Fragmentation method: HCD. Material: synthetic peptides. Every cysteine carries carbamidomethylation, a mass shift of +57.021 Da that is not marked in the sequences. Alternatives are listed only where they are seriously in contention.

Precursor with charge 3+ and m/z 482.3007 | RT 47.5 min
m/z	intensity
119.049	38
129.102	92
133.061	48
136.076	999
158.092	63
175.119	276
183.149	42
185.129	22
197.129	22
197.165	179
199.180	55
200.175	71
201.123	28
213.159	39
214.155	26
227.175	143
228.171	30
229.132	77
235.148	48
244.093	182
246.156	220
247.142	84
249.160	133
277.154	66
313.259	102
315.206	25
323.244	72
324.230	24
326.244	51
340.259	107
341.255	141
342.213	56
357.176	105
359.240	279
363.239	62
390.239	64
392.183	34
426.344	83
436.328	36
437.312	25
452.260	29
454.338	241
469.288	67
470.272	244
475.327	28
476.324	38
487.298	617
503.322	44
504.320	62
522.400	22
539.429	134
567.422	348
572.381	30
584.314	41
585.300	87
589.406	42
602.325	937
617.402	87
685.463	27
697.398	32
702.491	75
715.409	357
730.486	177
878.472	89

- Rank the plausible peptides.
  KVILLYLDQLAR
Confidence: 99%
Runners-up: none

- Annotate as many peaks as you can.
  136.076 = immonium Y, 158.092 = y1-NH3, 175.119 = y1, 185.129 = internal LA, 199.180 = internal IL-CO, 200.175 = a2, 213.159 = internal VI, 227.175 = internal IL, 228.171 = b2, 229.132 = y2-NH3, 244.093 = internal DQ, 246.156 = y2, 249.160 = internal LY-CO, 277.154 = internal LY, 313.259 = a3, 323.244 = b3-H2O, 324.230 = b3-NH3, 326.244 = internal VIL, 340.259 = internal ILL, 341.255 = b3, 342.213 = y3-NH3, 357.176 = internal LDQ, 359.240 = y3, 390.239 = internal LLY, 392.183 = internal YLD, 426.344 = a4, 436.328 = b4-H2O, 437.312 = b4-NH3, 454.338 = b4, 469.288 = y4-H2O, 470.272 = y4-NH3, 487.298 = y4, 503.322 = internal ILLY, 539.429 = a5, 567.422 = b5, 584.314 = y5-H2O, 585.300 = y5-NH3, 602.325 = y5, 697.398 = y6-H2O, 702.491 = a6, 715.409 = y6, 730.486 = b6, 878.472 = y7